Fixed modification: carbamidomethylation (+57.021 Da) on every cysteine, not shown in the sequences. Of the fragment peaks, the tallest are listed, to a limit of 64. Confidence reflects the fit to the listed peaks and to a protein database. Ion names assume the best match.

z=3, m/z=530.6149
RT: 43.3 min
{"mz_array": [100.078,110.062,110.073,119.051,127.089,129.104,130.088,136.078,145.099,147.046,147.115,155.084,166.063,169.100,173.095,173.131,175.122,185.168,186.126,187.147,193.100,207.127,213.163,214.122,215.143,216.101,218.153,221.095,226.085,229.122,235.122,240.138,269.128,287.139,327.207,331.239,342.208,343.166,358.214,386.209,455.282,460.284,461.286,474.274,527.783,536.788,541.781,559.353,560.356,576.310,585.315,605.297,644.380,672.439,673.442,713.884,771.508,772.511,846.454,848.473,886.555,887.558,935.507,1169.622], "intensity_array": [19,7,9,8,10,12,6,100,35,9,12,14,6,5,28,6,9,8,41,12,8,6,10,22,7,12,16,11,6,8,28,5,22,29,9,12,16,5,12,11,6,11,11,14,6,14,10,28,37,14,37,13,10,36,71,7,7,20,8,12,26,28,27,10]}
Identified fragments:
110.073: imm(H)
136.078: imm(Y)
175.122: y1
193.100: a2
221.095: b2
287.139: y2-NH3
474.274: y4
527.783: y10-H2O++
536.788: y10++
576.310: y11-H2O++
585.315: y11++
644.380: y6
713.884: y14++
848.473: y8
935.507: y9
1169.622: y11
Assignment: YGTVPHSGFGLGLER, almost certain
Precursor error: +14.5 ppm
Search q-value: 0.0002
Another precursor seems to contribute: ATNVIVEIAK/2 at m/z 529.32, with y1 147.115, b2 173.095, y2 218.153, y3 331.239, b4 386.209, y4 460.284, y5 559.353, y6 672.439, y7 771.508

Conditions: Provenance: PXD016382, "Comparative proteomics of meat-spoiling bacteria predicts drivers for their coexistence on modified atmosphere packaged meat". Five meat-spoiling bacteria (Brochothrix thermosphacta and four lactic acid bacteria of the genera Carnobacterium and Leuconostoc) were grown in a meat simulation medium under constant aeration with air, 100% N2, 30% CO2/70% O2 or 30% CO2/70% N2. The study asks how oxygen and carbon dioxide reshape each species' proteome, using label-free quantitative proteomics of exponential-phase cells from triplicate cultures. Conditions of this sample: material: bacterial cells; medium: meat simulation medium; time: exponential growth phase. Cleaved with trypsin. Data were collected with HCD fragmentation on Q Exactive HF-X.